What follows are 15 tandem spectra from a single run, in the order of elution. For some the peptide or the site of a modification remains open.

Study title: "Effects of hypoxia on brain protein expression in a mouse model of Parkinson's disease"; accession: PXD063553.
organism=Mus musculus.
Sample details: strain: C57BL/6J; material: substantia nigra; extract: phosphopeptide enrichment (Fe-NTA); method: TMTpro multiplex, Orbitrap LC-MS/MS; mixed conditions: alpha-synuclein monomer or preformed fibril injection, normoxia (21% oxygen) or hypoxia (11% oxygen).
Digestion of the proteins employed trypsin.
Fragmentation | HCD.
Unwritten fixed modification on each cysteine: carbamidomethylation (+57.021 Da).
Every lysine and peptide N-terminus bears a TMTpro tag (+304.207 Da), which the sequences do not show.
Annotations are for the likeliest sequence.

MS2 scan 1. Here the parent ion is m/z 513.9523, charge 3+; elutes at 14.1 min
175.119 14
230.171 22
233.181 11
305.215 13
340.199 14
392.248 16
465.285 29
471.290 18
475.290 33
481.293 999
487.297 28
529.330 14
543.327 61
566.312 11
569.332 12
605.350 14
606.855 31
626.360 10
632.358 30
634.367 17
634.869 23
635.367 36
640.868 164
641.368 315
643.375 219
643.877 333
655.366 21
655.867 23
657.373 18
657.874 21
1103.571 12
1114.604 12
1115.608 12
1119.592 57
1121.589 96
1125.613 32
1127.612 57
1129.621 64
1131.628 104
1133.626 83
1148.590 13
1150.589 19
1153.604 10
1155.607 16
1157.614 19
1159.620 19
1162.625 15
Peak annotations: 175.12 = y1, 392.25 = b1, 566.31 = b3, 543.33 = b5^2, 481.29 = precursor-H3PO4^3, 305.22 = intact tag
Call: SSSSKLS(ph)R
Match probability: 95%
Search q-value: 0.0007; Neutral mass: 1538.835 Da

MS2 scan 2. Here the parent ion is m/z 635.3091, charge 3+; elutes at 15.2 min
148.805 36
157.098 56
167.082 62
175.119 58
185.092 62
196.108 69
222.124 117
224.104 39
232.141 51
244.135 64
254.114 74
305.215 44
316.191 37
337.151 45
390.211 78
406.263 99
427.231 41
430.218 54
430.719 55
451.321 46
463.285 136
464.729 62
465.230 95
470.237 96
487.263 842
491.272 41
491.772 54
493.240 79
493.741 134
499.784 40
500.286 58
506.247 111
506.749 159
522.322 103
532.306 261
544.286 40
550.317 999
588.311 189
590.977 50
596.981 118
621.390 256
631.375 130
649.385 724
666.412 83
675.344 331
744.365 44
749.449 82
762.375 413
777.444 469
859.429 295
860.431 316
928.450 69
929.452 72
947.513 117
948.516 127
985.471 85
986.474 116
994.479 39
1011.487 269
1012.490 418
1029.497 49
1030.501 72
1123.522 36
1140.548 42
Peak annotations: 175.12 = y1, 232.14 = y2, 390.21 = y4, 487.26 = y5, 244.14 = y5^2, 588.31 = y6, 675.34 = y7, 762.38 = y8, 859.43 = y9, 430.22 = y9^2, 406.26 = b1, 463.29 = b2, 550.32 = b3, 649.39 = b4, 777.44 = b5, 470.24 = y5-NH3, 744.37 = y8-H2O, 928.45 = y10-H3PO4, 464.73 = y10-H3PO4^2, 1029.50 = y11-H3PO4, 532.31 = b3-H2O, 631.38 = b4-H2O, 947.51 = b7-H3PO4, 522.32 = a3, 621.39 = a4, 749.45 = a5, 157.10 = int. PS-CO, 167.08 = int. PS-H2O, 185.09 = int. PS, 305.22 = intact tag, 430.72 = y9^2 M+1, 860.43 = y9 M+1, 929.45 = y10-H3PO4 M+1, 948.52 = b7-H3PO4 M+1
Call: TGSVQTS(ph)PSSTPGTGR
Match probability: 98%
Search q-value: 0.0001; Protein match: Regulating synaptic membrane exocytosis protein 2 (Rims2, Q9EQZ7); Protein positions: 1089-1104; Taxon: Mus musculus; Neutral mass: 1902.905 Da

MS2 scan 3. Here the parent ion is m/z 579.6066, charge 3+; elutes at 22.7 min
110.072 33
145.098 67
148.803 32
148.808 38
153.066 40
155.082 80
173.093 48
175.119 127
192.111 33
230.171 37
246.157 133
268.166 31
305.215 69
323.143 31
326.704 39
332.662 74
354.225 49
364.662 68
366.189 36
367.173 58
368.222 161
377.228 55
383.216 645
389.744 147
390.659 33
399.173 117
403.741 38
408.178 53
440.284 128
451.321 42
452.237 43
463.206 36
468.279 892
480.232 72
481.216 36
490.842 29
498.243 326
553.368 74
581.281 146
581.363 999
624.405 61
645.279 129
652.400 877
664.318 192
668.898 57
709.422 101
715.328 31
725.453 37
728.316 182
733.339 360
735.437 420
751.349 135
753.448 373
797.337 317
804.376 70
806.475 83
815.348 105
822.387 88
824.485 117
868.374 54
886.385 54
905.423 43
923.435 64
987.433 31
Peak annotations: 175.12 = y1, 246.16 = y2, 383.22 = y3, 192.11 = y3^2, 498.24 = y4, 645.28 = y5, 323.14 = y5^2, 468.28 = b1, 581.36 = b2, 652.40 = b3, 753.45 = b4, 824.49 = b5, 366.19 = y3-NH3, 480.23 = y4-H2O, 481.22 = y4-NH3, 581.28 = y5-CH4SO, 728.32 = y6-H3PO4, 364.66 = y6-H3PO4^2, 815.35 = y7-H3PO4, 408.18 = y7-H3PO4^2, 886.39 = y8-H3PO4, 987.43 = y9-H3PO4, 735.44 = b4-H2O, 806.48 = b5-H2O, 440.28 = a1, 553.37 = a2, 624.41 = a3, 725.45 = a4, 145.10 = int. AT-CO, 155.08 = int. AT-H2O, 173.09 = int. AT, 110.07 = imm. H, 305.22 = intact tag
Call: YLATAST(ph)M(ox)DHAR
Match probability: 95%
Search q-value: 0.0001; Protein match: Myelin basic protein (Mbp, P04370); Protein positions: 146-157; Taxon: Mus musculus; Neutral mass: 1735.798 Da

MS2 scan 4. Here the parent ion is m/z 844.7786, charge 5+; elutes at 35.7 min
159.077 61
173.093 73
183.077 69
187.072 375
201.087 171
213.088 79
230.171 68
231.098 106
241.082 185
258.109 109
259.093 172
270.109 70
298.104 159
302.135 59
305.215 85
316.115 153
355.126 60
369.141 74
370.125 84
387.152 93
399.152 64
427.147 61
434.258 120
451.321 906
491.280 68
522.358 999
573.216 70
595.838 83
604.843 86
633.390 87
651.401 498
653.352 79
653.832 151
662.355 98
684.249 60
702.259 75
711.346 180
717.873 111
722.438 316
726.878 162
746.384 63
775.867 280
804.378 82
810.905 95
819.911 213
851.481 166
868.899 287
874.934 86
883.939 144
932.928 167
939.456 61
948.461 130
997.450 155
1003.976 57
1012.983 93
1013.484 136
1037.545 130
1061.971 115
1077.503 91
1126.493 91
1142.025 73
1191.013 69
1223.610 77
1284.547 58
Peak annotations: 451.32 = y1, 522.36 = y2, 651.40 = y3, 722.44 = y4, 851.48 = y5, 1037.55 = y7, 1223.61 = y9, 434.26 = b1, 491.28 = b2, 653.83 = b6^2, 711.35 = b7^2, 775.87 = b8^2, 804.38 = b9^2, 868.90 = b10^2, 932.93 = b11^2, 997.45 = b12^2, 1061.97 = b13^2, 1126.49 = b14^2, 1191.01 = b15^2, 633.39 = y3-H2O, 604.84 = b6-H3PO4^2, 662.36 = b7-H3PO4^2, 726.88 = b8-H3PO4^2, 819.91 = b10-H3PO4^2, 883.94 = b11-H3PO4^2, 948.46 = b12-H3PO4^2, 1012.98 = b13-H3PO4^2, 1077.50 = b14-H3PO4^2, 1142.03 = b15-H3PO4^2, 159.08 = int. EG-CO, 173.09 = int. EA-CO, 183.08 = int. EA-H2O, 187.07 = int. EG, 201.09 = int. EA, 213.09 = int. ET-H2O, 231.10 = int. ET, 241.08 = int. EE-H2O, 258.11 = int. EQ, 259.09 = int. EE, 298.10 = int. EGE-H2O, 302.14 = int. TEA, 316.12 = int. EGE, 369.14 = int. EQE-H2O, 387.15 = int. EQE, 305.22 = intact tag, 1013.48 = b13-H3PO4^2 M+1
Call: EGS(ph)SEKDEGEQEEEEGETEAEGEGEEAEAK
Match probability: 55%
Could also be: EGSS(ph)EKDEGEQEEEEGETEAEGEGEEAEAK (confidence 40%)
The site of the modification is ambiguous.
Protein match: Neurofilament medium polypeptide (Nefm, P08553); Protein positions: 548-577; Taxon: Mus musculus; Neutral mass: 4218.857 Da

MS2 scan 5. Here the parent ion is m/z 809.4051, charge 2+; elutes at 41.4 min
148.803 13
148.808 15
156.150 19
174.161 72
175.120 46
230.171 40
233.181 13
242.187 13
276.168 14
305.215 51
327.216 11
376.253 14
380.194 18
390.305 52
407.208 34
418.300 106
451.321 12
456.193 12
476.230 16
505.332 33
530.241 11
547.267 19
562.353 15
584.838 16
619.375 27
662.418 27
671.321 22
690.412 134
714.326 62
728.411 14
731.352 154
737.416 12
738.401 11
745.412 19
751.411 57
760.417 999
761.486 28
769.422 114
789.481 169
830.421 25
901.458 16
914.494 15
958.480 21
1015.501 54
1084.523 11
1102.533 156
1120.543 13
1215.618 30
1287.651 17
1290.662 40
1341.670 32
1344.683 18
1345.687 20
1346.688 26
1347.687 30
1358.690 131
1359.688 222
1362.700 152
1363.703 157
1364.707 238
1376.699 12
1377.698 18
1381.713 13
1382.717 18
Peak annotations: 175.12 = y1, 276.17 = y2, 407.21 = y3, 418.30 = b1, 505.33 = b2, 562.35 = b3, 619.38 = b4, 690.41 = b5, 789.48 = b6, 476.23 = y4-H3PO4, 547.27 = y5-H3PO4, 731.35 = y7-H3PO4, 830.42 = y8-H3PO4, 456.19 = y8-NH3^2, 901.46 = y9-H3PO4, 958.48 = y10-H3PO4, 1015.50 = y11-H3PO4, 1102.53 = y12-H3PO4, 390.31 = a1, 662.42 = a5, 761.49 = a6, 760.42 = precursor-H3PO4^2, 305.22 = intact tag
Call: LSGGAVPSAS(ph)MTR
Match probability: 95%
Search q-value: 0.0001; Protein match: Protein NDRG4 (Ndrg4, Q8BTG7); Protein positions: 297-309; Taxon: Mus musculus; Neutral mass: 1616.796 Da

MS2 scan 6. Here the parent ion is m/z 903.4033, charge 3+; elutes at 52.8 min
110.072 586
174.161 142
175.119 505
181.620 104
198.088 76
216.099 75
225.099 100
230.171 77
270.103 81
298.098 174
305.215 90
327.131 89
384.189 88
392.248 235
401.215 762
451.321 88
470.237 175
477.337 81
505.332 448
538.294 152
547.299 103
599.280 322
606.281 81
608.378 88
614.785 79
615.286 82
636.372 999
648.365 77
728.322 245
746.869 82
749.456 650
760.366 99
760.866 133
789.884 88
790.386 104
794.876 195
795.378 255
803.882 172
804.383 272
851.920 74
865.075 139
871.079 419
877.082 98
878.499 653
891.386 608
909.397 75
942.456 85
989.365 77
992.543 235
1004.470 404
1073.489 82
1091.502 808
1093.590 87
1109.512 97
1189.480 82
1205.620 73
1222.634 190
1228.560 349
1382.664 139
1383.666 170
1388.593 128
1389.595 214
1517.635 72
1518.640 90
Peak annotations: 175.12 = y1, 401.22 = y3, 989.37 = y7, 1189.48 = y9, 392.25 = b1, 505.33 = b2, 636.37 = b3, 749.46 = b4, 878.50 = b5, 992.54 = b6, 1093.59 = b7, 1222.63 = b8, 1382.66 = b9, 760.37 = b10^2, 803.88 = b11^2, 384.19 = y3-NH3, 470.24 = y4-H3PO4, 599.28 = y5-H3PO4, 728.32 = y6-H3PO4, 891.39 = y7-H3PO4, 1004.47 = y8-H3PO4, 1091.50 = y9-H3PO4, 1228.56 = y10-H3PO4, 614.79 = y10-H3PO4^2, 1388.59 = y11-H3PO4, 1517.64 = y12-H3PO4, 794.88 = b11-H2O^2, 477.34 = a2, 608.38 = a3, 198.09 = int. NT-H2O, 216.10 = int. NT, 225.10 = int. HS, 270.10 = int. CH-CO, 298.10 = int. CH, 110.07 = imm. H, 305.22 = intact tag, 615.29 = y10-H3PO4^2 M+1, 760.87 = b10^2 M+1, 795.38 = b11-H2O^2 M+1, 804.38 = b11^2 M+1, 1383.67 = b9 M+1, 1389.60 = y11-H3PO4 M+1, 1518.64 = y12-H3PO4 M+1
Call: SLMLENTECHSIYEES(ph)PER
Match probability: 99%
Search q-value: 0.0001; Protein match: WD repeat-containing protein 47 (Wdr47, Q8CGF6); Protein positions: 359-377; Taxon: Mus musculus; Neutral mass: 2707.188 Da

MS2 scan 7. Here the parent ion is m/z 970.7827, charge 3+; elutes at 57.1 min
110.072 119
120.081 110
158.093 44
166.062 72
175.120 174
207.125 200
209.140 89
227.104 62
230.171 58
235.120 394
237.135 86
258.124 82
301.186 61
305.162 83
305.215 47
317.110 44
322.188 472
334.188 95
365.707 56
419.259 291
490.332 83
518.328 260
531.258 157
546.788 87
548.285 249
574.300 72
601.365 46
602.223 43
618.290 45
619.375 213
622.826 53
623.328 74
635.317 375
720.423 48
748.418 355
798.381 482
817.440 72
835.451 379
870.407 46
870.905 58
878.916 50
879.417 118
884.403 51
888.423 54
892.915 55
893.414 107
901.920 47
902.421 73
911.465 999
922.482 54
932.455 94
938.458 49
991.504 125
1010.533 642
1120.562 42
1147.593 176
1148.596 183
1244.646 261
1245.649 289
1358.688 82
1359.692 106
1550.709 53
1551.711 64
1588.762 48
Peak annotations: 175.12 = y1, 322.19 = y2, 548.29 = y4, 635.32 = y5, 798.38 = y6, 911.47 = y7, 1010.53 = y8, 1147.59 = y9, 574.30 = y9^2, 1244.65 = y10, 622.83 = y10^2, 1358.69 = y11, 419.26 = b1, 518.33 = b2, 619.38 = b3, 748.42 = b4, 835.45 = b5, 922.48 = b6, 158.09 = y1-NH3, 305.16 = y2-NH3, 531.26 = y4-NH3, 618.29 = y5-NH3, 902.42 = y16-H2O^2, 601.37 = b3-H2O, 817.44 = b5-H2O, 991.50 = b7-H3PO4, 901.92 = b15-H3PO4^2, 490.33 = a2, 720.42 = a4, 207.13 = int. PH-CO, 209.14 = int. HV-CO, 227.10 = int. PE, 235.12 = int. PH, 237.14 = int. HV, 317.11 = int. SGGD, 334.19 = int. PHV, 110.07 = imm. H, 120.08 = imm. F, 305.22 = intact tag, 623.33 = y10^2 M+1, 1148.60 = y9 M+1, 1245.65 = y10 M+1, 1359.69 = y11 M+1
Call: NVTESSS(ph)FSGGDNPHVLYSPEFR
Match probability: 60%
Could also be: NVTESSSFS(ph)GGDNPHVLYSPEFR (confidence 40%)
The site of the modification is ambiguous.
Protein match: Myelin-associated glycoprotein (Mag, P20917); Protein positions: 541-563; Taxon: Mus musculus; Neutral mass: 2909.326 Da

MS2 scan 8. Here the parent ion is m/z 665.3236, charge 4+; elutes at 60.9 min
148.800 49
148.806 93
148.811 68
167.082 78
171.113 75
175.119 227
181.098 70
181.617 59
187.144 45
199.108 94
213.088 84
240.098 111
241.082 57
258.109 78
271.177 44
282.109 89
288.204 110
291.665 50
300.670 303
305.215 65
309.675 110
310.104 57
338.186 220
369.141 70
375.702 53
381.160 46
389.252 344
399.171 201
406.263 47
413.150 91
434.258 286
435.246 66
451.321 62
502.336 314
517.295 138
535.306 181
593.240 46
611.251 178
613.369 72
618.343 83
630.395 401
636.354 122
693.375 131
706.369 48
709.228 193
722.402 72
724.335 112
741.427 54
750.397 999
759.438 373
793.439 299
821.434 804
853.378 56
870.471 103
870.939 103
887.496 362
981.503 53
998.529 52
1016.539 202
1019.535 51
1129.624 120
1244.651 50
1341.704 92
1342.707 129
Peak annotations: 175.12 = y1, 288.20 = y2, 389.25 = y3, 502.34 = y4, 630.40 = y5, 759.44 = y6, 887.50 = y7, 1016.54 = y8, 1129.62 = y9, 1244.65 = y10, 1341.70 = y11, 434.26 = b1, 535.31 = b2, 636.35 = b3, 693.38 = b4, 750.40 = b5, 821.43 = b6, 1019.54 = b8, 271.18 = y2-NH3, 613.37 = y5-NH3, 741.43 = y6-H2O, 870.47 = y7-NH3, 435.25 = y7-H2O^2, 998.53 = y8-H2O, 517.30 = b2-H2O, 618.34 = b3-H2O, 406.26 = a1, 722.40 = a5, 793.44 = a6, 171.11 = int. PT-CO, 181.10 = int. PT-H2O, 199.11 = int. PT, 213.09 = int. PD, 240.10 = int. EQ-H2O, 258.11 = int. EQ, 709.23 = int. PTMS(ph)PD, 305.22 = intact tag, 1342.71 = y11 M+1
Call: ETTGGAPTMS(ph)PDLEQEQLTIR
Match probability: 98%
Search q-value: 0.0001; Protein match: Reticulon-3 (Rtn3, Q9ES97); Protein positions: 664-684; Taxon: Mus musculus; Neutral mass: 2657.265 Da

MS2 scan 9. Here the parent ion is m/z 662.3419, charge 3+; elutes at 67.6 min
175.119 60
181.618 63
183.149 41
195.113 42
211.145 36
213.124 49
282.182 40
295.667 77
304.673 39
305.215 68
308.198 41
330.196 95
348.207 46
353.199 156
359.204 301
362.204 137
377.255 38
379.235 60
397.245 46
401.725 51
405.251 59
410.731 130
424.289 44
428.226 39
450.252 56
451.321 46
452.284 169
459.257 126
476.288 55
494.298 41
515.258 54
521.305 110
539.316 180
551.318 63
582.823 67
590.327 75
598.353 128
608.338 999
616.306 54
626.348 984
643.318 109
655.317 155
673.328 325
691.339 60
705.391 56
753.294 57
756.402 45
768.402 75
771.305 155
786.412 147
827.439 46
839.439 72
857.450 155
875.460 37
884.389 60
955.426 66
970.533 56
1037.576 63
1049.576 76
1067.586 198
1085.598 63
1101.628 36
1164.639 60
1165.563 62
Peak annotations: 175.12 = y1, 359.20 = y3, 771.31 = y7, 884.39 = y8, 955.43 = y9, 1165.56 = y11, 452.28 = b1, 539.32 = b2, 626.35 = b3, 1101.63 = b8, 428.23 = y4-H3PO4, 515.26 = y5-H3PO4, 616.31 = y6-H3PO4, 673.33 = y7-H3PO4, 753.29 = y7-H2O, 786.41 = y8-H3PO4, 857.45 = y9-H3PO4, 970.53 = y10-H3PO4, 1067.59 = y11-H3PO4, 1164.64 = y12-H3PO4, 582.82 = y12-H3PO4^2, 521.31 = b2-H2O, 608.34 = b3-H2O, 705.39 = b4-H2O, 424.29 = a1, 598.35 = a3, 183.15 = int. PL-CO, 195.11 = int. PP, 211.15 = int. PL, 282.18 = int. PLA, 308.20 = int. PPL, 379.24 = int. PPLA, 405.25 = int. PPPL, 476.29 = int. PPPLA, 305.22 = intact tag
Call: FSSPPPLAIGTSS(ph)PSR
Match probability: 90%
Could also be: FSSPPPLAIGTS(ph)SPSR (confidence 5%)
The site of the modification is ambiguous.
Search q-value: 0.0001; Protein match: Ras-specific guanine nucleotide-releasing factor 1 (Rasgrf1, P27671); Protein positions: 725-740; Taxon: Mus musculus; Neutral mass: 1984.004 Da

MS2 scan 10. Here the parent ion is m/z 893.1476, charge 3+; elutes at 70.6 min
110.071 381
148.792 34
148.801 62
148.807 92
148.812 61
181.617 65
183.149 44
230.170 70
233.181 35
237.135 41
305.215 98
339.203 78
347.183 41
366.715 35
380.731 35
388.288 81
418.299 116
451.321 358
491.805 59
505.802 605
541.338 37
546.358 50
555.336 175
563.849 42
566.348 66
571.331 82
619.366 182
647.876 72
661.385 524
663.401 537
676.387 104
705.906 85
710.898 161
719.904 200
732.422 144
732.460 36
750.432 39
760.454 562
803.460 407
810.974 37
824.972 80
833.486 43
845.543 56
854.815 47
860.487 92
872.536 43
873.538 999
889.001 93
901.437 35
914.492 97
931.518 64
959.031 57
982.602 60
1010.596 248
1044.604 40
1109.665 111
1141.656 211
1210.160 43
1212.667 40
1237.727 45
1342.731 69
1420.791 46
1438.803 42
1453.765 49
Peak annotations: 451.32 = y1, 566.35 = y2, 663.40 = y3, 901.44 = y5, 418.30 = b1, 546.36 = b2, 661.39 = b3, 760.45 = b4, 873.54 = b5, 1010.60 = b6, 505.80 = b6^2, 1109.67 = b7, 555.34 = b7^2, 1237.73 = b8, 619.37 = b8^2, 647.88 = b9^2, 676.39 = b10^2, 1438.80 = b11, 719.90 = b11^2, 824.97 = b13^2, 889.00 = b14^2, 732.42 = y4-H3PO4, 366.72 = y4-H3PO4^2, 803.46 = y5-H3PO4, 931.52 = y6-H3PO4, 1044.60 = y7-H3PO4, 1141.66 = y8-H3PO4, 571.33 = y8-H3PO4^2, 1342.73 = y11-H3PO4, 1420.79 = b11-H2O, 710.90 = b11-H2O^2, 959.03 = b16-H3PO4^2, 732.46 = a4, 845.54 = a5, 982.60 = a6, 860.49 = precursor-H3PO4^3, 237.14 = int. HV, 339.20 = int. PLQ, 110.07 = imm. H, 305.22 = intact tag
Call: LQDVIHVQGGSPLQAS(ph)PDK
Match probability: 99%
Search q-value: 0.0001; Protein match: cGMP-dependent protein kinase 2 (Prkg2, Q61410); Protein positions: 82-100; Taxon: Mus musculus; Neutral mass: 2676.421 Da

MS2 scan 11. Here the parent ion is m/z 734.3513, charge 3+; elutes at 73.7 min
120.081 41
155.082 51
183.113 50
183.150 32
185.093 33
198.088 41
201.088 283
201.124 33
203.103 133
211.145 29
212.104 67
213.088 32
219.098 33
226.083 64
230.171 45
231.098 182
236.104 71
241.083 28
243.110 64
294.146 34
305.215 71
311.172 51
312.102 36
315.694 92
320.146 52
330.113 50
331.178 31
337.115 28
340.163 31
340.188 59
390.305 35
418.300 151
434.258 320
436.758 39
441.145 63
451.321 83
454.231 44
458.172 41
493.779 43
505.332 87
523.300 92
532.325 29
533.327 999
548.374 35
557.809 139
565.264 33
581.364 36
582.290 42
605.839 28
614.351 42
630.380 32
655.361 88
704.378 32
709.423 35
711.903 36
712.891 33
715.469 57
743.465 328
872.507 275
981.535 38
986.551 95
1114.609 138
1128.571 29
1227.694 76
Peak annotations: 219.10 = y2, 320.15 = y3, 434.26 = b1, 533.33 = b2, 630.38 = b3, 743.47 = b4, 872.51 = b5, 986.55 = b6, 1114.61 = b7, 1227.69 = b8, 201.09 = y2-H2O, 505.33 = a2, 715.47 = a4, 183.11 = int. VT-H2O, 183.15 = int. PL-CO, 201.12 = int. VT, 203.10 = int. TE-CO, 211.15 = int. PL, 213.09 = int. TE-H2O, 231.10 = int. TE, 243.11 = int. NQ, 340.19 = int. PLE, 454.23 = int. PLEN, 582.29 = int. PLENQ, 305.22 = intact tag
Call: EVPLENQLQS(ph)MEVTEA
Match probability: 99%
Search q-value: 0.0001; Protein match: Serine--tRNA ligase, cytoplasmic (Sars1, P26638); Protein positions: 497-512; Taxon: Mus musculus; Neutral mass: 2200.032 Da

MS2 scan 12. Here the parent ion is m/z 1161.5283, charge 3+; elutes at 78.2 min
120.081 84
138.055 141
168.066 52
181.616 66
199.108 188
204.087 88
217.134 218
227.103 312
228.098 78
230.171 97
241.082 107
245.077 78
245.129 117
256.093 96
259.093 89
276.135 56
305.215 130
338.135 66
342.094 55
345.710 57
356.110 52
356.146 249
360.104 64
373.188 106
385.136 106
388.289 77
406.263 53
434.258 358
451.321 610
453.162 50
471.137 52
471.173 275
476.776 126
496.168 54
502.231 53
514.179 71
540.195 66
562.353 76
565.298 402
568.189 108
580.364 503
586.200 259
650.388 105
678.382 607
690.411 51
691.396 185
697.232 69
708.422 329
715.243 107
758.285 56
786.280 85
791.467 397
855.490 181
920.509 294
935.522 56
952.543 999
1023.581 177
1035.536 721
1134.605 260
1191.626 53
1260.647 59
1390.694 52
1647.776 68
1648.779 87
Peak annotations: 451.32 = y1, 580.36 = y2, 708.42 = y3, 855.49 = y4, 952.54 = y5, 476.78 = y5^2, 1023.58 = y6, 434.26 = b1, 565.30 = b2, 678.38 = b3, 791.47 = b4, 920.51 = b5, 1035.54 = b6, 1134.61 = b7, 1191.63 = b8, 562.35 = y2-H2O, 690.41 = y3-H2O, 691.40 = y3-NH3, 345.71 = y3-H2O^2, 935.52 = y5-NH3, 1260.65 = b9-H3PO4, 1647.78 = b12-H3PO4, 406.26 = a1, 650.39 = a3, 199.11 = int. EP-CO, 217.13 = int. PF-CO, 227.10 = int. EP, 241.08 = int. EE-H2O, 245.08 = int. ED, 245.13 = int. PF, 259.09 = int. EE, 276.14 = int. FQ, 338.14 = int. EEP-H2O, 342.09 = int. EDD-H2O, 356.15 = int. EEP, 360.10 = int. EDD, 373.19 = int. PFQ, 471.17 = int. PEED, 502.23 = int. PFQE, 586.20 = int. PEEDD, 715.24 = int. PEEDDE, 120.08 = imm. F, 305.22 = intact tag, 1648.78 = b12-H3PO4 M+1
Call: EMLLEDVGS(ph)EEEPEEDDEAPFQEK
Match probability: 99%
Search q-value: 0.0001; Protein match: Nuclear ubiquitous casein and cyclin-dependent kinase substrate 1 (Nucks1, Q80XU3); Protein positions: 105-128; Taxon: Mus musculus; Neutral mass: 3481.563 Da

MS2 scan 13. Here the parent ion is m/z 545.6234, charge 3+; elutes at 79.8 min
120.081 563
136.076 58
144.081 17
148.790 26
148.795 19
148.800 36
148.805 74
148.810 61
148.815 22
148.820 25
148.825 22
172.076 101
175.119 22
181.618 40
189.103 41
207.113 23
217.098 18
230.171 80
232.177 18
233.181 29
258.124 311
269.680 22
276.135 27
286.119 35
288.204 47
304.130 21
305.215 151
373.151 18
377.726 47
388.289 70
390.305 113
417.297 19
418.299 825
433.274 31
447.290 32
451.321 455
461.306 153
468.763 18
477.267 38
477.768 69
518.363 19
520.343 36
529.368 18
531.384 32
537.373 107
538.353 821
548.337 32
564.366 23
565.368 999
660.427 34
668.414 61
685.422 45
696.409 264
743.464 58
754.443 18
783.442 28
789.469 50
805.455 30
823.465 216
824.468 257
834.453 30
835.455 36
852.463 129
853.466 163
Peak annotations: 451.32 = y1, 538.35 = y2, 269.68 = y2^2, 685.42 = y3, 418.30 = b1, 565.37 = b2, 696.41 = b3, 783.44 = b4, 520.34 = y2-H2O, 754.44 = y4-H3PO4, 377.73 = y4-H3PO4^2, 852.46 = b5-H3PO4, 390.31 = a1, 537.37 = a2, 668.41 = a3, 120.08 = imm. F, 305.22 = intact tag
Call: LFMSS(ph)FSK
Match probability: 98%
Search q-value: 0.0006; Protein match: 1-phosphatidylinositol 4,5-bisphosphate phosphodiesterase eta-2 (Plch2, A2AP18); Protein positions: 656-663; Taxon: Mus musculus; Neutral mass: 1633.848 Da

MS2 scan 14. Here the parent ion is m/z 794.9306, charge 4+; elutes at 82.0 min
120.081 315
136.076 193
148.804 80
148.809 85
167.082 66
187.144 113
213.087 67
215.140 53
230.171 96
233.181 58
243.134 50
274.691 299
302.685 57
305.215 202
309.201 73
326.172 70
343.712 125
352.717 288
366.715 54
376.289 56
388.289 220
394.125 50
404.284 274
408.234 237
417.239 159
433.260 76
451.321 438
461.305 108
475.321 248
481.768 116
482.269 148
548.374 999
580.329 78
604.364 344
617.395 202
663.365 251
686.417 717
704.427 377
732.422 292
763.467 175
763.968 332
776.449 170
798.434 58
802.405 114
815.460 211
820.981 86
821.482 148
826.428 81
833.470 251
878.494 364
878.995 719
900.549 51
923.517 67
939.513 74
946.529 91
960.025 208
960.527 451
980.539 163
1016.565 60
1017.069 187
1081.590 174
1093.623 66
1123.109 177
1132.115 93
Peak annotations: 451.32 = y1, 548.37 = y2, 274.69 = y2^2, 802.41 = y4, 404.28 = b1, 475.32 = b2, 604.36 = b3, 732.42 = b4, 833.47 = b5, 980.54 = b6, 1093.62 = b7, 763.47 = b8^2, 820.98 = b9^2, 878.49 = b10^2, 960.03 = b11^2, 1016.57 = b12^2, 617.40 = y3-H3PO4, 309.20 = y3-H3PO4^2, 704.43 = y4-H3PO4, 352.72 = y4-H3PO4^2, 815.46 = b5-H2O, 1123.11 = b14-NH3^2, 376.29 = a1, 187.14 = int. TL-CO, 215.14 = int. TL, 243.13 = int. LE, 394.13 = int. DDY, 663.37 = int. KDD, 776.45 = int. IKDD, 826.43 = int. KDDY, 120.08 = imm. F, 136.08 = imm. Y, 305.22 = intact tag, 821.48 = b9^2 M+1, 879.00 = b10^2 M+1, 960.53 = b11^2 M+1
Call: VAEQTFIKDDYLETLSS(ph)PK
Match probability: 99%
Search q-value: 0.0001; Protein match: SH3-containing GRB2-like protein 3-interacting protein 1 (Sgip1, Q8VD37); Protein positions: 382-400; Taxon: Mus musculus; Neutral mass: 3175.693 Da

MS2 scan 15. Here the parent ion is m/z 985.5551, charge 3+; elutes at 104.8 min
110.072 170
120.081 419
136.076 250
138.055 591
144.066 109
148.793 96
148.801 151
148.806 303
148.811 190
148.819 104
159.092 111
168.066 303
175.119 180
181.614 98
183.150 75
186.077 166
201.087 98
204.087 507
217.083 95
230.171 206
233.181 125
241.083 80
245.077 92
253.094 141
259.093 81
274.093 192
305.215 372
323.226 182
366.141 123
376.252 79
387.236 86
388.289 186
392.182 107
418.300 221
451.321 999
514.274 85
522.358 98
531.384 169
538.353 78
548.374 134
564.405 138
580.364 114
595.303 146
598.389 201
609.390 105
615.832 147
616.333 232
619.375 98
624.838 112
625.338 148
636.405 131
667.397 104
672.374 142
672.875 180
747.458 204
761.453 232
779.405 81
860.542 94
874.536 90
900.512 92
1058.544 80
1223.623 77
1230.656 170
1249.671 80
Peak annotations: 451.32 = y1, 598.39 = y2, 761.45 = y3, 874.54 = y4, 418.30 = b1, 531.38 = b2, 747.46 = b4, 860.54 = b5, 1230.66 = b9-H2O, 120.08 = imm. F, 136.08 = imm. Y, 305.22 = intact tag
Call: LISELDDGTLMVLVNYIYFK
Match probability: 90%
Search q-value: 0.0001; Protein match: Serine (or cysteine) peptidase inhibitor, clade A, member 3K (Serpina3k, A0A0R4J0I1); Protein positions: 194-213; Taxon: Mus musculus; Neutral mass: 2953.643 Da